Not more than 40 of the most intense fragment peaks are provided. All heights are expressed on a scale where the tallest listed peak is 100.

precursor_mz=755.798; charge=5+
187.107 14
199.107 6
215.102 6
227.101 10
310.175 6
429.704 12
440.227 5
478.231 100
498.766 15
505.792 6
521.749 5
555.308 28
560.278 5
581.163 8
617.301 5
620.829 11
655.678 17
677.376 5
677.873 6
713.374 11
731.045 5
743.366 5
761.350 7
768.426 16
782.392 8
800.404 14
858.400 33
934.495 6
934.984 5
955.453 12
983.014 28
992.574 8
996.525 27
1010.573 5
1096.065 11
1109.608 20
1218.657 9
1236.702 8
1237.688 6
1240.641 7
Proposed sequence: [Acetyl]-M[Oxidation]QRGALSPVLMLSAAPEPPPRPPPALSPPGSGPGSGSR
Certainty: very low
Next best: [Acetyl]-MQRGALSPVLM[Oxidation]LSAAPEPPPRPPPALSPPGSGPGSGSR - very low
The doubt is over which residue is modified.
Observed mass: 3773.954 Da
Interpreted peaks, assuming the first: {"199.107": "PE-CO internal", "227.101": "PE internal", "429.704": "y10(2+)", "478.231": "y11(2+)", "521.749": "y12(2+)", "560.278": "y6", "617.301": "y7", "655.678": "y21(3+)", "731.045": "y23(3+)", "761.350": "y9", "858.400": "y10", "934.495": "y20(2+)", "955.453": "y11", "983.014": "y21(2+)", "1096.065": "y23(2+)"}

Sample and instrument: The sample was obtained from Homo sapiens. Proteins were proteolysed with trypsin. Method used for fragmentation: HCD.